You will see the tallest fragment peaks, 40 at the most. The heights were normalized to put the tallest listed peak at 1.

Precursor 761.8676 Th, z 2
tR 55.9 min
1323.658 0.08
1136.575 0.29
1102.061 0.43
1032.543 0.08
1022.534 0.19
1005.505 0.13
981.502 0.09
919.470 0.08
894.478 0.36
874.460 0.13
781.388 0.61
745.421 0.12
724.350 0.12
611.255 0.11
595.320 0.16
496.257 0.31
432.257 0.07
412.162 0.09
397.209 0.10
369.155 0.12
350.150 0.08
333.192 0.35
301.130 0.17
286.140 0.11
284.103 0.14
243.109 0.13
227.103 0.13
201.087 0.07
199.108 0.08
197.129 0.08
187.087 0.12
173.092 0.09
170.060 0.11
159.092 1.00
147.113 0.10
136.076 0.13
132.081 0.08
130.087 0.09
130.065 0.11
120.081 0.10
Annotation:
y1 +K 147.113
y2 +W 333.192
y3 +Y 496.257
y4 +V 595.320
y6 +GE 781.388
y7 +L 894.478
y8 +Q 1022.534
y9 +N 1136.575
b2 +EA 201.087
y1-NH3 130.087
y8-NH3 1005.505
b3-H2O 369.155
b5-H2O 611.255
b6-H2O 724.350
a2 173.092
int NQ 243.109
int GEV 286.140
int WN 301.130
int YW 350.150
imm(Y) 136.076
imm(W) 159.092
Call: EAWNQLGEVYWK
Assignment confidence: near certain
Modified residues: none; Formula: C72H99N17O20; Monoisotopic mass: 1521.7252 Da; Mass error: -3.0 ppm; Intensity explained: 68%; Cleavages seen: 9 of 11; Order taken from the database: E1-A2, G7-E8

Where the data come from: The sample was taken from Homo sapiens. Fragment ions were generated by HCD.